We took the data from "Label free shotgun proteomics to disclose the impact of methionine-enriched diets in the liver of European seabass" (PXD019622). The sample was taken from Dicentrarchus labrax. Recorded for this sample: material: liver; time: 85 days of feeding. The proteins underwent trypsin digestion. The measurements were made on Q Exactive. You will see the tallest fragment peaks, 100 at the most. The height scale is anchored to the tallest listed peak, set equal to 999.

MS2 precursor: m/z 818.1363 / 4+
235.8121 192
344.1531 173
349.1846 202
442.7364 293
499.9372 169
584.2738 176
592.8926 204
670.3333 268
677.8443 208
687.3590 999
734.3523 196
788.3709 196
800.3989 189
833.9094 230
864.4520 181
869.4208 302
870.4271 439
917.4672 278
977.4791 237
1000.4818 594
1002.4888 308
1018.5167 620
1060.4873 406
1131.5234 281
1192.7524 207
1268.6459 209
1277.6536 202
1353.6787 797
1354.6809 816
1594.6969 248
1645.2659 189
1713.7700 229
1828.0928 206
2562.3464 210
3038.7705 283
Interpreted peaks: y6 687.36, y8 917.47, y9 1018.52, y12 1353.68, y15^2 833.91, y16^2 869.42, b10 1000.48, b11 1131.52, y6-NH3 670.33, SQAG internal 344.15, y12 13C 1354.68
Candidate sequences: {"AADGPGDRFIMGESQAGQQPTHTVMPGQVMR": "strong, 90%"}
Modified residues: none
Molecular formula: C136H217N43O45S3
Calculated mass: 3268.5176 Da
Precursor mass error: -0.5 ppm
Explained intensity: 49%
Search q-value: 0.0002